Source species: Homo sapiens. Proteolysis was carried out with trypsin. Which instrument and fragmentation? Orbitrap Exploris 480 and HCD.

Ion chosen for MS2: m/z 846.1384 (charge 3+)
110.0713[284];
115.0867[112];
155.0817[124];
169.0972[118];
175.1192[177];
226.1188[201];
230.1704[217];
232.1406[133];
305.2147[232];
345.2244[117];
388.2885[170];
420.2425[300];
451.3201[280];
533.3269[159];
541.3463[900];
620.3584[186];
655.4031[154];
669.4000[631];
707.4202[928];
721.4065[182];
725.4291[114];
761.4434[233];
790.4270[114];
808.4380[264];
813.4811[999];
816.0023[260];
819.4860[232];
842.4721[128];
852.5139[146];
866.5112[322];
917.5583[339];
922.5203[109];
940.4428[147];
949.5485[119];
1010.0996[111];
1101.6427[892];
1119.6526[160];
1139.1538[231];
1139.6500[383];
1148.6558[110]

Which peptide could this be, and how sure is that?
[TMTpro]-DLSTSPK[TMTpro]PSPIPS[Phospho]PVLGR
Estimated confidence: 99%

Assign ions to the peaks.
y1+ at 175.1192 | y2+ at 232.1406 | intact tag at 305.2147 | y3+ at 345.2244 | b1+ at 420.2425 | b2+ at 533.3269 | y5+ at 541.3463 | b3+ at 620.3584 | b7++ at 669.4000 | y7-H3PO4+ at 707.4202 | b4+ at 721.4065 | b9++ at 761.4434 | b5-H2O+ at 790.4270 | b5+ at 808.4380 | precursor-H3PO4+++ at 813.4811 | y13-H3PO4++ at 816.0023 | b11++ at 866.5112 | y9-H3PO4+ at 917.5583 | b13-H3PO4++ at 949.5485 | y17-H3PO4++ at 1010.0996 | y11-H3PO4+ at 1101.6427